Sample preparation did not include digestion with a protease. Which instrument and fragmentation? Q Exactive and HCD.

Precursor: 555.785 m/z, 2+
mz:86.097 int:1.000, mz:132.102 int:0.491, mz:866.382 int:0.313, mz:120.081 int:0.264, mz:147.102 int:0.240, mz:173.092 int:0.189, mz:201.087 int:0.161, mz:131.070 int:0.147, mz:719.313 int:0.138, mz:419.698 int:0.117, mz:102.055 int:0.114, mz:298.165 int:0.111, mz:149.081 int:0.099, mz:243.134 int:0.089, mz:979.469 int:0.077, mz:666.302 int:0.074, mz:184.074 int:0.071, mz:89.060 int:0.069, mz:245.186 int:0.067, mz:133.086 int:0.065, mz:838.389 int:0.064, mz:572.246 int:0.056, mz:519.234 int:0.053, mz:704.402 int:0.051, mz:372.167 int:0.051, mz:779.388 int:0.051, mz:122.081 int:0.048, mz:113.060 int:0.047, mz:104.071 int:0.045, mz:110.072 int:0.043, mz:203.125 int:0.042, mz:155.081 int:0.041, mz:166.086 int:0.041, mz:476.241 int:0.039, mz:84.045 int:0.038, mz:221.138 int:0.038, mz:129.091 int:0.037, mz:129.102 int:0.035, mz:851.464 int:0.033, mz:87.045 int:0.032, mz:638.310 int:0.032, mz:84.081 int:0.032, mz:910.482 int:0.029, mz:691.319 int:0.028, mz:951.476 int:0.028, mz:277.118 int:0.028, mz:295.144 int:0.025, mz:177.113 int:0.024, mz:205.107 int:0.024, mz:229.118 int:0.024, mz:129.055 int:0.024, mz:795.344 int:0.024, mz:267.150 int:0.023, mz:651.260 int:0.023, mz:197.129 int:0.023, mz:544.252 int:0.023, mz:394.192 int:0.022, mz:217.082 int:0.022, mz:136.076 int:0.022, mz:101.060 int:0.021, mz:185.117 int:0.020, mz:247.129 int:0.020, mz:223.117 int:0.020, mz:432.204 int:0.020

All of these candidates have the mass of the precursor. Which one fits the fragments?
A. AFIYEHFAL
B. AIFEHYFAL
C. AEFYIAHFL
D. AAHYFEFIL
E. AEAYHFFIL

It's E: AEAYHFFIL. Number of matched b and y ions: 3 for A, 3 for B, 4 for C, 5 for D and 8 for E.

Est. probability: 99%
Interpreted peaks: 84.045 is imm(E-H2O), 86.097 is imm(L/I), 102.055 is imm(E), 110.072 is imm(H), 120.081 is imm(F), 132.102 is y(1)+, 136.076 is imm(Y), 173.092 is a(2)+, 201.087 is b(2)+, 245.186 is y(2)+, 267.150 is internal-FF-CO, 295.144 is internal-FF, 372.167 is internal-AYH, 432.204 is internal-HFF, 519.234 is internal-AYHF, 544.252 is a(5)+, 572.246 is b(5)+, 691.319 is a(6)+, 719.313 is b(6)+, 838.389 is a(7)+, 866.382 is b(7)+, 910.482 is y(7)+, 951.476 is a(8)+, 979.469 is b(8)+